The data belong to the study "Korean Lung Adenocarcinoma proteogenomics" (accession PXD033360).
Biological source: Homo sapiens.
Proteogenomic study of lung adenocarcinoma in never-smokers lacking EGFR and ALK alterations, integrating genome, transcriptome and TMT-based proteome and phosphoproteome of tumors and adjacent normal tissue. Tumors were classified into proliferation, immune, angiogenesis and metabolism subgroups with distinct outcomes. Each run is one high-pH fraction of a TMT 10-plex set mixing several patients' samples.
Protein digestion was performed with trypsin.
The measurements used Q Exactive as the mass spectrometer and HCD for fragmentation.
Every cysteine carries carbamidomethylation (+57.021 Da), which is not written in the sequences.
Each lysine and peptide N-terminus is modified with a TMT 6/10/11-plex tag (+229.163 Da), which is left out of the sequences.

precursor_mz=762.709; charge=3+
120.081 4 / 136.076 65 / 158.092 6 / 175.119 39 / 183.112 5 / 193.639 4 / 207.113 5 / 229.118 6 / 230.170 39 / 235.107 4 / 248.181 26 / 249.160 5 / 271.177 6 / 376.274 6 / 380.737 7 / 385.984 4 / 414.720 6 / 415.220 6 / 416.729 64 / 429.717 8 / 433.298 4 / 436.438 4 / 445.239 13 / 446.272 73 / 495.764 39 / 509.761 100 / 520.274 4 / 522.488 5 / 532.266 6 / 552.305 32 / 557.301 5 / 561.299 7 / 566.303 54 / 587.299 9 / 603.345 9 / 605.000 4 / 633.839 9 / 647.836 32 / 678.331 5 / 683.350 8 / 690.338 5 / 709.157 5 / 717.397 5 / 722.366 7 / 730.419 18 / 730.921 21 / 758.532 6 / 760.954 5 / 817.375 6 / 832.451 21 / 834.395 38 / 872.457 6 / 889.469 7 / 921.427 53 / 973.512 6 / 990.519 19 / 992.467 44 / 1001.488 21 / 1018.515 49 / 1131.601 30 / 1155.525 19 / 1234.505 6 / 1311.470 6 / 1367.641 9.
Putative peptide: RFSPDGELYASGSEDGTLR
Confidence: 0.99
Modifications: only the fixed ones
Chemical formula: C95[13C]4H153N26[15N]O35
Bond coverage: 12 of 18
Protein match: Serine-threonine kinase receptor-associated protein (STRAP, Q9Y3F4)
Position in protein: 272-290
Protein's organism: Homo sapiens
Observed mass: 2285.105 Da
Stretches of unproven order: F2-D5, G12-S13, G16-L18
Ion assignments:
120.081 4 immonium F / 136.076 65 immonium Y / 158.092 6 y1-NH3 / 175.119 39 y1 / 183.112 5 unknown / 193.639 4 b1^2 / 207.113 5 int(FS-CO) / 229.118 6 unknown / 230.170 39 cleaved tag / 235.107 4 int(FS) / 248.181 26 unknown / 249.160 5 unknown / 271.177 6 y2-NH3 / 376.274 6 unknown / 380.737 7 unknown / 385.984 4 unknown / 414.720 6 unknown / 415.220 6 unknown / 416.729 64 b5^2 / 429.717 8 unknown / 433.298 4 unknown / 436.438 4 unknown / 445.239 13 b6^2 / 446.272 73 y4 / 495.764 39 unknown / 509.761 100 b7^2 / 520.274 4 unknown / 522.488 5 unknown / 532.266 6 unknown / 552.305 32 unknown / 557.301 5 b8-H2O^2 / 561.299 7 y5 / 566.303 54 b8^2 / 587.299 9 unknown / 603.345 9 b3-NH3 / 605.000 4 unknown / 633.839 9 unknown / 647.836 32 b9^2 / 678.331 5 unknown / 683.350 8 b10^2 / 690.338 5 y6 / 709.157 5 unknown / 717.397 5 unknown / 722.366 7 unknown / 730.419 18 unknown / 730.921 21 unknown / 758.532 6 unknown / 760.954 5 unknown / 817.375 6 y8-NH3 / 832.451 21 b5 / 834.395 38 y8 / 872.457 6 unknown / 889.469 7 b6 / 921.427 53 y9 / 973.512 6 unknown / 990.519 19 a7 / 992.467 44 y10 / 1001.488 21 b7-NH3 / 1018.515 49 b7 / 1131.601 30 b8 / 1155.525 19 y11 / 1234.505 6 unknown / 1311.470 6 unknown / 1367.641 9 unknown.